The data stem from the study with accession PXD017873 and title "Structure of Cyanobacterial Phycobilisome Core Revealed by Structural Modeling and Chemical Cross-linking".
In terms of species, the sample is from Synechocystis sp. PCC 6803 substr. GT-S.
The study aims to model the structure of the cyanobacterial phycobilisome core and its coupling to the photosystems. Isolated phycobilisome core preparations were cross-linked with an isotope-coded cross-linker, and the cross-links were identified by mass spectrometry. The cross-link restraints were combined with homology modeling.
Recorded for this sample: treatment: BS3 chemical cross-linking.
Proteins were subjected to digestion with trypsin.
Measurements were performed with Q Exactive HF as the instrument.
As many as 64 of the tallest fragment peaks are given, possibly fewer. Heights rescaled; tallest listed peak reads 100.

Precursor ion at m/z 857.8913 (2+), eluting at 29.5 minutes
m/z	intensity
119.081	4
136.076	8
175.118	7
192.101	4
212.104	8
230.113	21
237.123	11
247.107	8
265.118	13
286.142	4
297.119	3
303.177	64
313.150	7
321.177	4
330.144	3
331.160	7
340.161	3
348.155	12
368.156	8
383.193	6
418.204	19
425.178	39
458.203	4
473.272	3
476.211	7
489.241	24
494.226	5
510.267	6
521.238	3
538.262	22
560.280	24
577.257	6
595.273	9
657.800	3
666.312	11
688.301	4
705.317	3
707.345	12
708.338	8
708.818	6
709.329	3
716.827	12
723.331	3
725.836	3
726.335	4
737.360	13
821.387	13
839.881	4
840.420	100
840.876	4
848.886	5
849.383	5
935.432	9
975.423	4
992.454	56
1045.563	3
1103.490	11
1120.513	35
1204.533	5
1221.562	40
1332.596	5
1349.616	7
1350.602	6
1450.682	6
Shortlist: {"YTTQTQGNNFAADQR": "almost certain"}
Modified residues: none
Formula: C71H107N23O27
Monoisotopic mass: 1713.7707 Da
Share of listed intensity explained: 64%
Protein: C-phycocyanin alpha subunit (cpcA, Q54715)
Organism: Synechocystis sp.
Fragment annotation:
136.076	Y immonium
175.118	y1+
212.104	internal-TQ-H2O
230.113	internal-TQ
237.123	a2+
247.107	b2-H2O+
265.118	b2+
303.177	y2+
313.150	internal-TTQ-H2O
331.160	internal-TTQ
348.155	b3-H2O+
418.204	y3+
476.211	b4-H2O+
489.241	y4+
494.226	b4+
560.280	y5+
577.257	b5-H2O+
595.273	b5+
666.312	y12-H2O++
705.317	b6-H2O+
707.345	y6+
716.827	y13-H2O++
723.331	b6+
725.836	y13++
726.335	y13++ 13C
821.387	y7+
848.886	prec-H2O++
849.383	prec-NH3++
935.432	y8+
975.423	y9-NH3+
992.454	y9+
1103.490	y10-NH3+
1120.513	y10+
1204.533	y11-NH3+
1221.562	y11+
1332.596	y12-NH3+
1349.616	y12+